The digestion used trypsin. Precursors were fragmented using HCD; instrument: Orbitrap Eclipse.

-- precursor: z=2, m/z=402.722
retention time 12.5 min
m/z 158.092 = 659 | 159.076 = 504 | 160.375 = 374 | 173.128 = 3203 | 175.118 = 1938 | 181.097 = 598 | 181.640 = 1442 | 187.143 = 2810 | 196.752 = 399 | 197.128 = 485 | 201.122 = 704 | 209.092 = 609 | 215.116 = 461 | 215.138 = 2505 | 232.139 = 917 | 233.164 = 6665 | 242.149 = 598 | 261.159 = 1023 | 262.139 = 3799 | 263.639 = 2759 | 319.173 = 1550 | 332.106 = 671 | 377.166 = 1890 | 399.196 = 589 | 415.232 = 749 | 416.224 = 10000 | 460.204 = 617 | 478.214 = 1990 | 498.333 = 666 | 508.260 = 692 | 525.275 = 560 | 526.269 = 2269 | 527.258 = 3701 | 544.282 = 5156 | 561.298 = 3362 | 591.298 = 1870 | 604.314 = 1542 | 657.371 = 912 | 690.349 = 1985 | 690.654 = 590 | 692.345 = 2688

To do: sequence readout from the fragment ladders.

The precursor is at m/z 402.722, its charge is 2+, and its neutral mass is 803.429 Da.

y series from the C-terminal end, starting value H2O + H+ (19.018):
y1 175.118: +156.100 = R
y2 232.139: +57.021 = G
y3 319.173: +87.034 = S
y4 416.224: +97.051 = P
y5 544.282: +128.058 = Q
y6 657.371: +113.089 = L/I
What remains between the final y ion and the whole peptide (MH+)? 147.07 = F

Peptide: FIQPSGR | calculated mass: 803.429 Da. Telling L from I takes more than these masses.

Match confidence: 0.99
Fragment annotation: y1 (175.118), y2 (232.139), y3 (319.173), y4 (416.224), y5 (544.282), y6 (657.371), b2 (261.159), y1-NH3 (158.092), y2-NH3 (215.116), y4-NH3 (399.196), y5-H2O (526.269), y5-NH3 (527.258), y5-H2O++ (263.639), a2 (233.164), IQ internal (242.149)